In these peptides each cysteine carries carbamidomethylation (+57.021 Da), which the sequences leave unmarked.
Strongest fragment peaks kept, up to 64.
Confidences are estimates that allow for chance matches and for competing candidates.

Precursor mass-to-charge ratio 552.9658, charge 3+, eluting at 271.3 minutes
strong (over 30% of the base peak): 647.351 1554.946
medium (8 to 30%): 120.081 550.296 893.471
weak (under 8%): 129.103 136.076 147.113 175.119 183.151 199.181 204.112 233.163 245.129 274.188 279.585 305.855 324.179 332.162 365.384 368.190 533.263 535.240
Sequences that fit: {"VYIGPYAFVPFEVR": "good, 90%"}
Mods: none
Error: +2.7 ppm
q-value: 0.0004
Species: Toxoplasma gondii
Neutral mass: 1655.876 Da
Order taken from the database: V1-V9, F11-E12
Interpreted peaks:
120.081	imm(F)
136.076	imm(Y)
175.119	y1+
245.129	b2-H2O+
274.188	y2+
324.179	y5++
332.162	internal PYA
533.263	y4-NH3+
550.296	y4+
647.351	y5+

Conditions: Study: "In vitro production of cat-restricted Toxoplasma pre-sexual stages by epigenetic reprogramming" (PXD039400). Species listed for the study: Homo sapiens and Toxoplasma gondii RH. Recorded for this sample: strain: RH AP2XII-1 mAID / AP2XI-2 mAID; material: infected human foreskin fibroblast cells; genotype: AP2XII-1 and AP2XI-2 conditional double knockdown (auxin-inducible degron); treatment: indole-3-acetic acid (AP2 depletion); time: 48 h; medium: DMEM with 10% fetal bovine serum. Digestion: trypsin. For these measurements the instrument was Q Exactive HF.